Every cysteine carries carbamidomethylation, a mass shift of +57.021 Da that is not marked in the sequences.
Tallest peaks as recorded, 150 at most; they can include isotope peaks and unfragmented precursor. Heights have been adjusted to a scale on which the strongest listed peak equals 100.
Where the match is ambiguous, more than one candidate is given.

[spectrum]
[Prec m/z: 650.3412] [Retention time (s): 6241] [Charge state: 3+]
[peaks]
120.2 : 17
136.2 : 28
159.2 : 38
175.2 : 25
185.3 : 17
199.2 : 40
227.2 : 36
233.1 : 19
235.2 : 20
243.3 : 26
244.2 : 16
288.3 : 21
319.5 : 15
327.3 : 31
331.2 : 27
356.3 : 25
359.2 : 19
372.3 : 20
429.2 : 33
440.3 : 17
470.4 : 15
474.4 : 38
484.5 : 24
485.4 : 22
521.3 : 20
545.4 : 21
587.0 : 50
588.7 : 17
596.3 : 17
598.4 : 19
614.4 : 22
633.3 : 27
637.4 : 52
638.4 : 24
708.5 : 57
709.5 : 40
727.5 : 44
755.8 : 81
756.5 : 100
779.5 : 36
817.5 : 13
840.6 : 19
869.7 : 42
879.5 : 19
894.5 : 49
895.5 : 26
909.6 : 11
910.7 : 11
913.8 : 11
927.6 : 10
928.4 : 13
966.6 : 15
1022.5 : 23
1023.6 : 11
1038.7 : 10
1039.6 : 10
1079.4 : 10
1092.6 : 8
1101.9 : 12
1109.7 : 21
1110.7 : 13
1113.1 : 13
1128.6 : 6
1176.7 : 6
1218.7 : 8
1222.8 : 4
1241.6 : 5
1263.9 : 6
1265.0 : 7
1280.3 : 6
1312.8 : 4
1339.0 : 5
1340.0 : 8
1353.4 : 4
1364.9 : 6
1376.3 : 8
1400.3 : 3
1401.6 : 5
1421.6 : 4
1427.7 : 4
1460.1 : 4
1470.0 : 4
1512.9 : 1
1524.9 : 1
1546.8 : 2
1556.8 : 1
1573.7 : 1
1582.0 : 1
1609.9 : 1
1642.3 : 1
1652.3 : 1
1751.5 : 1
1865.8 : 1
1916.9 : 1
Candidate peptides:
1) ILEIEEISQDAAYWIR, 99%
Modified residues: none
Molecular formula: C89H137N21O28
Matched intensity: 41%
Cleavages seen: 13 of 15
Observed mass: 1948.002 Da
Residues whose order the peaks leave open: I4-E5
Labelled peaks: 136.2 [imm Y] | 159.2 [imm W] | 175.2 [y1] | 199.2 [a2] | 227.2 [b2] | 288.3 [y2] | 319.5 [y4(2+)] | 356.3 [b3] | 474.4 [y3] | 598.4 [b5] | 637.4 [y4] | 638.4 [y4 M+1] | 708.5 [y5] | 727.5 [b6] | 779.5 [y6] | 840.6 [b7] | 894.5 [y7] | 895.5 [y7 M+1] | 909.6 [b8-18 or y15-18(2+)] | 927.6 [b8] | 1022.5 [y8] | 1023.6 [y8 M+1] | 1092.6 [y9-17] | 1109.7 [y9] | 1110.7 [y9 M+1] | 1222.8 [y10] | 1241.6 [b11] | 1312.8 [b12]

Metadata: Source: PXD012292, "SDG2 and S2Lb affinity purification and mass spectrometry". The sample originates from Arabidopsis thaliana. The sample: material: seedlings; time: 10 days old. Proteins were proteolysed with trypsin. MS used: Orbitrap Fusion. The fragment scans are low resolution (about ±0.5 m/z).